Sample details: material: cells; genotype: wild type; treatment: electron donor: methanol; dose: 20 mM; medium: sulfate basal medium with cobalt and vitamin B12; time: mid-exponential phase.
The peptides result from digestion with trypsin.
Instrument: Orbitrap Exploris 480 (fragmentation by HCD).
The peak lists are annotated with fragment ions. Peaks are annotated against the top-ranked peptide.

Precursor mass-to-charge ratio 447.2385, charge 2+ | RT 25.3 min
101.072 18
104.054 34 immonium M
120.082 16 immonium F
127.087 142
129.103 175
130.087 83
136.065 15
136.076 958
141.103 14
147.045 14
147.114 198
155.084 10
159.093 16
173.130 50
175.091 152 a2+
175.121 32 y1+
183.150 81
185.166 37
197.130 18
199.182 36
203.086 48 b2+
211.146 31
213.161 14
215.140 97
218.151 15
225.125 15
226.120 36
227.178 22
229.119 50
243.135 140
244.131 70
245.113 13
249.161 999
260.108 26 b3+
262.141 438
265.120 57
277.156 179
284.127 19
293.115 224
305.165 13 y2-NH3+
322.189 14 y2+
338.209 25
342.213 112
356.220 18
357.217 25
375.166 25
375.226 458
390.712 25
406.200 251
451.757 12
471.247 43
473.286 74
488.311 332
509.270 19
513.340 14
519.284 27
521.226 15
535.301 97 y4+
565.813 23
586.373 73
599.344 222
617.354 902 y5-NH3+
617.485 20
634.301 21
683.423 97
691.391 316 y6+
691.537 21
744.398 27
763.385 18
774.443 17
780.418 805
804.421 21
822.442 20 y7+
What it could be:
1. AMGVNVFR - highly likely
Mods: none | Precursor error: +4.0 ppm | Explained intensity: 19% | Cleavages seen: 6 of 7 | Protein match: Branched-chain amino acid ABC transporter permease (C3Y92_17490, A0A4P6I4L8) | Order not fixed by the main ion series: N5-V6
Probably co-isolated: LYEILDK, 2+, precursor 447.26. Ions: 147.114: y1+; 262.141: y2+; 277.156: b2+; 375.226: y3+; 406.200: b3+; 488.311: y4+; 519.284: b4+; 780.418: y6+